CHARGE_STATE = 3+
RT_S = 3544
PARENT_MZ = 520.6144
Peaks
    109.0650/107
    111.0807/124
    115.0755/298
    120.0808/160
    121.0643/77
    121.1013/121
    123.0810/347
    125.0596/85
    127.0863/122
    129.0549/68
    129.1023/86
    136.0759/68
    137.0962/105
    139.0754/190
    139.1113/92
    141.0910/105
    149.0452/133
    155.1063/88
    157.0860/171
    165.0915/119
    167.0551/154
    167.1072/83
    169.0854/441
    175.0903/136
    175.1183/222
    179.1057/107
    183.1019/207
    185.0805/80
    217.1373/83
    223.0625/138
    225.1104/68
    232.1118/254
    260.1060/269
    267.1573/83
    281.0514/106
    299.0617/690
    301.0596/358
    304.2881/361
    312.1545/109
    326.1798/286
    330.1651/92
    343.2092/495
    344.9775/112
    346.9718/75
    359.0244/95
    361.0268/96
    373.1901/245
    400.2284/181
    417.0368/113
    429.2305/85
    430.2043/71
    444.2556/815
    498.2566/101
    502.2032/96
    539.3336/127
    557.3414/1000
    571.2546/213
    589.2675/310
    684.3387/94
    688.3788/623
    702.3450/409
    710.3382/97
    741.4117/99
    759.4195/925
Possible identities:
1. C[+57.0215]VISEIVAMLTPAR, probability 0.99
Mods: carbamidomethylation on C1; Formula: C67H118N18O20S2; Calculated monoisotopic mass: 1558.8211 Da; Explained intensity: 50%; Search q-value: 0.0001; Protein match: signal-recognition-particle GTPase (TGGT1_313100, S7UTJ4); Protein positions: 150-163; Species: Toxoplasma gondii; Observed mass: 1558.821 Da
Fragment assignments: 175.12 [y1+]; 232.11 [a2+]; 260.11 [b2+]; 312.15 [internal ISE-H2O]; 326.18 [y3-NH3+]; 330.17 [internal ISE]; 343.21 [y3+]; 373.19 [b3+]; 429.23 [internal VISE]; 444.26 [y4+]; 539.33 [y5-H2O+]; 557.34 [y5+]; 571.25 [b5-H2O+]; 589.27 [b5+]; 684.34 [b6-H2O+]; 688.38 [y6+]; 702.35 [b6+]; 741.41 [y7-H2O+]; 759.42 [y7+]

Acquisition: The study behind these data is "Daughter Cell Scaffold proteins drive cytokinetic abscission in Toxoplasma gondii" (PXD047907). Organism: Toxoplasma gondii GT1. Sample details: material: tachyzoites. Protein cleavage by trypsin. The data come from Q Exactive.